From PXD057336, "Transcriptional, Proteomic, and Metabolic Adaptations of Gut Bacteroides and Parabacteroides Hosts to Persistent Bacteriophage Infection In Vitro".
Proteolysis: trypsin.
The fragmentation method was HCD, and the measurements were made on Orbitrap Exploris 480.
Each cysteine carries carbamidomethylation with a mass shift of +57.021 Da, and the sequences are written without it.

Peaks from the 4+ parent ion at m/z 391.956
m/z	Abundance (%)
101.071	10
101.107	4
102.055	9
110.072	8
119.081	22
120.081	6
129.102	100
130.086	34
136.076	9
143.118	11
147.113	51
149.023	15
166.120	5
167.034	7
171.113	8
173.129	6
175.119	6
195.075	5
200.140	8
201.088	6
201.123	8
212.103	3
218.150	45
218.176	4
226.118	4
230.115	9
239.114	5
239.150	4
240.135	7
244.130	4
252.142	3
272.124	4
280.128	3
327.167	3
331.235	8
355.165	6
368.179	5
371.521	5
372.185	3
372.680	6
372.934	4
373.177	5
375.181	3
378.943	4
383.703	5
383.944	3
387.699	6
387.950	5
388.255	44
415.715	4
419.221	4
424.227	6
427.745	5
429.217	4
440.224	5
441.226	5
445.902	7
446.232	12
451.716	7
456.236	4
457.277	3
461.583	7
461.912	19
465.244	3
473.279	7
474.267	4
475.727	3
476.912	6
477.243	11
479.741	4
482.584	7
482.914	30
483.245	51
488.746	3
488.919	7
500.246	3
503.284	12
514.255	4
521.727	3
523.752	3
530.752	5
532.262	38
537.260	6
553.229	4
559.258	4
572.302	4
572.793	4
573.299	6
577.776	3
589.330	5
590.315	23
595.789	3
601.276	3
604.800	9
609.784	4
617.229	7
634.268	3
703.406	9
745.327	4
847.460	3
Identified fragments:
| m/z | ion |
|---|---|
| 147.113 | y1 +K |
| 218.150 | y2 +A |
| 331.235 | y3 +L |
| 166.120 | y3++ |
| 388.255 | y4 +G |
| 589.330 | y6 +SN |
| 473.279 | y9++ +DKL |
| 445.902 | y12+++ +KDM[+15.9949] |
| 230.115 | b2 +TQ |
| 488.746 | b8++ |
| 532.262 | b9++ +S |
| 129.102 | y1-H2O |
| 130.086 | y1-NH3 |
| 200.140 | y2-H2O |
| 201.123 | y2-NH3 |
| 572.302 | y6-NH3 |
| 595.789 | y11-NH3++ |
| 212.103 | b2-H2O |
| 479.741 | b8-H2O++ |
| 523.752 | b9-NH3++ |
| 387.699 | parent-NH3++++ |
| 372.185 | int QKD |
| 101.071 | imm. Q |
| 101.107 | imm. K |
| 387.950 | parent-NH3++++ isotope |
Possible sequences:
1. TQKDM[+15.9949]DKLSNGLAK - 99%
PTMs: oxidation on M5
Elemental formula: C64H113N19O24S
Calculated monoisotopic mass: 1563.7927 Da
Intensity explained: 44%
Bonds covered: 8 of 13
Precursor neutral mass: 1563.795 Da
Order taken from the database: T1-Q2, K3-M5, D6-L8